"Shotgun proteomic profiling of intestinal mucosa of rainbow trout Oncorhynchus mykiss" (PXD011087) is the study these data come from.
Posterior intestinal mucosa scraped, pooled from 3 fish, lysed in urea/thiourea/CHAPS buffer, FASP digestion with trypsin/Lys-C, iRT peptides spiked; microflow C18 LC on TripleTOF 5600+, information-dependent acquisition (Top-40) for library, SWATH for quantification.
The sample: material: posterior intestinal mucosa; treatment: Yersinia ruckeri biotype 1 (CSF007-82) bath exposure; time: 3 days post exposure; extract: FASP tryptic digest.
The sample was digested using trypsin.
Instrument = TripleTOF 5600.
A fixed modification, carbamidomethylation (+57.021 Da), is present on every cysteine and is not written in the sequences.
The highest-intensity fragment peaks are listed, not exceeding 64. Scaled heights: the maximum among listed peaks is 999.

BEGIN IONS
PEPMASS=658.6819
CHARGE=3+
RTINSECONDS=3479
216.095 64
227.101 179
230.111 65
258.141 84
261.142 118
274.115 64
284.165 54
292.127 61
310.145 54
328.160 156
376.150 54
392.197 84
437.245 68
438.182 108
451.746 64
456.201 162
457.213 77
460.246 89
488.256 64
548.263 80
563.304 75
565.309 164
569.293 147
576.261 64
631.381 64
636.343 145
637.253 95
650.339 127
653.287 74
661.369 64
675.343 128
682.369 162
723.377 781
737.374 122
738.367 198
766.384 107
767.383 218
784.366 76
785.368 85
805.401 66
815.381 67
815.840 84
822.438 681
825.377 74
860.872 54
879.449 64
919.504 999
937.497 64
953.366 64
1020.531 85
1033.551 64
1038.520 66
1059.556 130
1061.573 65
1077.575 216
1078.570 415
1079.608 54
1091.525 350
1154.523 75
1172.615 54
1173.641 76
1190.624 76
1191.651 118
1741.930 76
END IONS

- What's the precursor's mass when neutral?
  Subtract 1.00728 from the m/z and multiply the result by 3: 1973.024 Da.

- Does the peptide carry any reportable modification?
  No, nothing to report.

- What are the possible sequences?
  NTPETQLLGTPVSAQYVR
Chance of being right: 99%
Alternatives: none

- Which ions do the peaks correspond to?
  216.095 → b2
227.101 → int(PE)
230.111 → int(TQ)
258.141 → int(VSA)
292.127 → int(QY)
437.245 → y3
451.746 → y8-17^2+
460.246 → y8^2+
565.309 → y4
636.343 → y5
653.287 → b6-18
682.369 → int(PETQLL)
723.377 → y6
766.384 → b7-18
784.366 → b7
805.401 → y7-17
822.438 → y7
879.449 → b8-18
919.504 → y8
1020.531 → y9
1038.520 → b10-17
1059.556 → y10-18
1077.575 → y10
1172.615 → y11-18
1173.641 → y11-17
1190.624 → y11
1741.930 → y16-17

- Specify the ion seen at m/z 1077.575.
  The peak at m/z 1077.575 is the ion y10, which here means the last 10 residues (GTPVSAQYVR), charge 1+.